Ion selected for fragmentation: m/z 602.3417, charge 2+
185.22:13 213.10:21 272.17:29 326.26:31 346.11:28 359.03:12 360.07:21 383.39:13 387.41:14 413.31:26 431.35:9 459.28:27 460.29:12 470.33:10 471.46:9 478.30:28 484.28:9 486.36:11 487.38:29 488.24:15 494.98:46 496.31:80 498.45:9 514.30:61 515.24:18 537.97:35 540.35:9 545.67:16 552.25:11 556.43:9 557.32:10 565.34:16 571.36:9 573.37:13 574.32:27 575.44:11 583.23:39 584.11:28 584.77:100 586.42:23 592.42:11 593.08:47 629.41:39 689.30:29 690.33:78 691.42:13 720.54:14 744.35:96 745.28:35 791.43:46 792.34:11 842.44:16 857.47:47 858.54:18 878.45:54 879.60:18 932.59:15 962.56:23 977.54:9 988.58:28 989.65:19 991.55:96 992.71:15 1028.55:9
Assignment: LVLSTSPFSPR
Confidence in the match: near certain
Modifications: none; Calculated mass: 1202.6659 Da; Share of listed intensity explained: 40%; Taxon: Myxococcus xanthus; Precursor neutral mass: 1202.669 Da; Residues whose order the peaks leave open: L1-V2, S6-S9, P10-R11
Annotated peaks:
ion	m/z
a2	185.22
b2	213.10
y2	272.17
b3	326.26
b4	413.31
a5	486.36
y9(2+) or b5-18	496.31
b5	514.30
b5 13C	515.24
a6	573.37
parent-18(2+)	593.08
y6	690.33
y6 13C	691.42
y7	791.43
y7 13C	792.34
y8	878.45
y8 13C	879.60
b9	932.59
y9	991.55
y9 13C	992.71

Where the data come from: The sample derives from Myxococcus xanthus DK 1622. Experimental condition: strain: DK1622; material: colony cells from interaction zone; medium: CTT agar (1.5%); pairing: wild type with wild type (non-boundary); genotype: wild type. Proteolysis was carried out with trypsin. The instrument in this experiment was LTQ Orbitrap Velos; ions were fragmented by CID. Expect fragment mass errors of up to 0.5 m/z.